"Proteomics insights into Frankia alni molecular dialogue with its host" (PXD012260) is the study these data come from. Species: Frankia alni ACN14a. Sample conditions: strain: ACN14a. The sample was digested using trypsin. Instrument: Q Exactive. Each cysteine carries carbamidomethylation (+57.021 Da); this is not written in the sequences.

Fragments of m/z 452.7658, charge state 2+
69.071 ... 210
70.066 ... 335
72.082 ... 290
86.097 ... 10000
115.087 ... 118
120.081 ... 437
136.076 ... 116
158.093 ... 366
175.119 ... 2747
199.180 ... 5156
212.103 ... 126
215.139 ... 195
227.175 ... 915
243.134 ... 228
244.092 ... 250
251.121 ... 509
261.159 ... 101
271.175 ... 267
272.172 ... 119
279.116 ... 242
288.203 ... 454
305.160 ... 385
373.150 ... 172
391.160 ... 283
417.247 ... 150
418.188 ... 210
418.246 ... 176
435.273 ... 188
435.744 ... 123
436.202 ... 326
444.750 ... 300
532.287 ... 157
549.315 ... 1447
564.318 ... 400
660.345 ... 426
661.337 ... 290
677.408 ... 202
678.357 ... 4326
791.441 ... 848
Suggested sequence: IIENFLR
Conf.: confident, 99%
PTMs: none; Precursor error: -0.8 ppm; Intensity explained: 88%; Backbone bonds with an ion: 6 of 6; Organism: Frankia alni; Observed mass: 903.517 Da; Order taken from the database: none
Fragment assignments: y1 175.119; y2 288.203; y3 435.273; y4 549.315; y5 678.357; y6 791.441; b2 227.175; y1-17 158.093; y2-17 271.175; y3-17 418.246; y4-17 532.287; y5-18 660.345; y5-17 661.337; a2 199.180; internal IE-28 215.139; internal IE 243.134; internal EN 244.092; internal FL 261.159; internal ENF-18 373.150; internal ENF 391.160; immonium L/I 86.097; immonium F 120.081